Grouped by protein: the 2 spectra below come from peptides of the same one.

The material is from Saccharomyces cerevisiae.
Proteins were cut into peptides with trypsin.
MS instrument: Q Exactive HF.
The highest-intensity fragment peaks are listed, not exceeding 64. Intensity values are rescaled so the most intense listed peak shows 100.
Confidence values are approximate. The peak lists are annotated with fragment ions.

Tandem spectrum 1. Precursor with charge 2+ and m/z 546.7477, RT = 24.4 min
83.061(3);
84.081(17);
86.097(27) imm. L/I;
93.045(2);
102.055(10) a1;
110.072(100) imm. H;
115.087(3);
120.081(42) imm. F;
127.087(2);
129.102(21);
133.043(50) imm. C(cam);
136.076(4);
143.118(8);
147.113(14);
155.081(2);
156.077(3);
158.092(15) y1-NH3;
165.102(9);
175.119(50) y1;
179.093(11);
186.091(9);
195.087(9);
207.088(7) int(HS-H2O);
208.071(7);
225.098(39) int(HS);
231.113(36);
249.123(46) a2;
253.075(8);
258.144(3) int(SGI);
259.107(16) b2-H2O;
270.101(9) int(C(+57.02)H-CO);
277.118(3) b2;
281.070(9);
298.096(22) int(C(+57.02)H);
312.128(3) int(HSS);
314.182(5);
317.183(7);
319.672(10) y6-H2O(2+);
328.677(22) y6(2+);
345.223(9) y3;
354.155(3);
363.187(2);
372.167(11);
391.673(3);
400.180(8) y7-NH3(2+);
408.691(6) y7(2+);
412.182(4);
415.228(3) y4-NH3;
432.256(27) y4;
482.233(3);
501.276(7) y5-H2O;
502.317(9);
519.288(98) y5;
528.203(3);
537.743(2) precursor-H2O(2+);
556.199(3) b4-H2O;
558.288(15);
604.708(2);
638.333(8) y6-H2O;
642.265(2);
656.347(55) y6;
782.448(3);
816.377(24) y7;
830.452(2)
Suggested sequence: EFC(+57.02)HSSGIR 0.99

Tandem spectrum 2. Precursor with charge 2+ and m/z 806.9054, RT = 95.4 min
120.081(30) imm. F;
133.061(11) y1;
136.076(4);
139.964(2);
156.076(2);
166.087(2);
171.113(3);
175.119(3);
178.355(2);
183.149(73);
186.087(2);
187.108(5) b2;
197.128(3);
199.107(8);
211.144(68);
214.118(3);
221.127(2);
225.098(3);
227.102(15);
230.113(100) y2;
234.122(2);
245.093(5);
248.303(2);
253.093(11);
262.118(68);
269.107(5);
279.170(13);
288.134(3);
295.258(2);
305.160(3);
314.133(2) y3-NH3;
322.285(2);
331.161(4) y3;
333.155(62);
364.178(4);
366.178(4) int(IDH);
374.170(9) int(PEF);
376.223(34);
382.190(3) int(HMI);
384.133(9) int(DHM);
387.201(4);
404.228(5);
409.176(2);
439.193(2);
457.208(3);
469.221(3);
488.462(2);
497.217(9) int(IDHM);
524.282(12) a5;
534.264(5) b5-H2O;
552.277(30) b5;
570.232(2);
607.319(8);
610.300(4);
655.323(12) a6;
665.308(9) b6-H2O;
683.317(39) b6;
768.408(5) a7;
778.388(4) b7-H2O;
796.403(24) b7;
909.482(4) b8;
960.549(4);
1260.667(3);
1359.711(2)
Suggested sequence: SVIDHMIIPEFTPN 0.99

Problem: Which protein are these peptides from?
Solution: Ubiquitin-activating enzyme E1 1 (UBA1, P22515).

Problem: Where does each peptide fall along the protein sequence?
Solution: EFCHSSGIR (142-150), SVIDHMIIPEFTPN (760-773).

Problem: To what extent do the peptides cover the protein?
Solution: The protein has 1024 residues and they cover 23 of them (2%).